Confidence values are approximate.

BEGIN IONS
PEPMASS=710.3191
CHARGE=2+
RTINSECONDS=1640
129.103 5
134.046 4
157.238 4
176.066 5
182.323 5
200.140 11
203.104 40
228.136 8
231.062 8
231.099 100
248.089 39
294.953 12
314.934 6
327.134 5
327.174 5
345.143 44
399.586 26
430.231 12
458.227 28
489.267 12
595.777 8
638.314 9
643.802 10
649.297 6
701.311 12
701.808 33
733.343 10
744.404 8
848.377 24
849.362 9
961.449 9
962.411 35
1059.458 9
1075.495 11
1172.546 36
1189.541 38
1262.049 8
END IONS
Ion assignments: y1+ +N(deam) = 134.046 | y2+ +N = 248.089 | y4+ +KL = 489.267 | y6+ +DE = 733.343 | y7+ +D = 848.377 | y8+ +N = 962.411 | y9+ +L = 1075.495 | y10+ +N = 1189.541 | b2+ +TE = 231.099 | b3+ +N = 345.143 | b4+ +L = 458.227 | b9+ = 1059.458 | b10+ +L = 1172.546 | b11++ +N = 643.802 | y2-NH3+ = 231.062 | b3-H2O+ = 327.134 | a2+ = 203.104 | a4+ = 430.231 | p-H2O++ = 701.311 | p-NH3++ = 701.808 | NL-CO internal = 200.140 | NL internal = 228.136
Best hit: TENLNDDEKLNN(deam)
Match probability: 98%
Precursor mass error: +5.3 ppm
Explained intensity: 81%
Bonds covered: 9 of 11
Species: Homo sapiens

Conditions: The biological source of the sample is Homo sapiens. Peptides were fragmented with HCD.